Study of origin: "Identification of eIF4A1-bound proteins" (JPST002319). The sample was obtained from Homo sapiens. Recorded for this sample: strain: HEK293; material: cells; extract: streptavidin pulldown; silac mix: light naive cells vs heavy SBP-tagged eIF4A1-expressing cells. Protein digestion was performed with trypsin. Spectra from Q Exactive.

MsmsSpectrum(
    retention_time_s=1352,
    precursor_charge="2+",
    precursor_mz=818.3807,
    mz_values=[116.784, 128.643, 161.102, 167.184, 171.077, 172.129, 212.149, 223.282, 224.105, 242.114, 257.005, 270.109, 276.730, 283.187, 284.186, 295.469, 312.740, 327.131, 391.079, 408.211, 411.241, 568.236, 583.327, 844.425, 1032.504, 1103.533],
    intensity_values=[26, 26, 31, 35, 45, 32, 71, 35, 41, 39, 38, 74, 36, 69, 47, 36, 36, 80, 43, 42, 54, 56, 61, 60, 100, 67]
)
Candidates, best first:
* EGTGSTATSSSSTAGAAGK[Label:13C(6)15N(2)], 0.90
Formula: C56[13C]6H106N18[15N]2O31
Mass error: -0.4 ppm
Share of listed intensity explained: 50%
Bond coverage: 7 of 18
Organism: Homo sapiens
Peaks accounted for: 212.15: y2, 270.11: b3-H2O, 283.19: y3, 327.13: b4-H2O, 411.24: y5, 583.33: y7, 844.43: y10, 1032.50: y12, 1103.53: y13